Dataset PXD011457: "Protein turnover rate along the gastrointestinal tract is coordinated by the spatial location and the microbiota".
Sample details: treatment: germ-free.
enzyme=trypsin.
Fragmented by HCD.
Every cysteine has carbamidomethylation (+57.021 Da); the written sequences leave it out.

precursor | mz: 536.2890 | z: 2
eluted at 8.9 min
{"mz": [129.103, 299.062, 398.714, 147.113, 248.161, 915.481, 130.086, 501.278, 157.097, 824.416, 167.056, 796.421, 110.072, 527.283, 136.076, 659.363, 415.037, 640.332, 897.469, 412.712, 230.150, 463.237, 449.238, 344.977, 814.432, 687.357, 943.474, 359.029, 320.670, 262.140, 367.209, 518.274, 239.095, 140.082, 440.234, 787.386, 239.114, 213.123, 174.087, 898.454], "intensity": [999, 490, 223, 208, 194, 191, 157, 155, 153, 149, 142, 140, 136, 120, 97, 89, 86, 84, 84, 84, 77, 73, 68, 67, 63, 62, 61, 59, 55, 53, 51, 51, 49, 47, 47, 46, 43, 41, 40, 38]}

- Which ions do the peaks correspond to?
  a2 at 129.103; y6-H2O++ at 398.714; y1 at 147.113; y2 at 248.161; y7 at 915.481; y1-NH3 at 130.086; b5 at 501.278; b2 at 157.097; b7 at 824.416; y6-H2O at 796.421; immonium H at 110.072; precursor-H2O++ at 527.283; a6 at 659.363; y7-H2O at 897.469; b7++ at 412.712; a3 at 230.150; b8++ at 463.237; y7-H2O++ at 449.238; y6 at 814.432; b6 at 687.357; y3-H2O at 367.209; HT internal at 239.114; y7-NH3 at 898.454

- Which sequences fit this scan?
  GVTSRWHTK
Chance of being right: 0.99

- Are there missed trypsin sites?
  After R5; 1 in total.

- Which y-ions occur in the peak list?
  y1, y2, y6 and y7.

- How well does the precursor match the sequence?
  The deviation from the calculated m/z of 536.2883 is +1.2 ppm.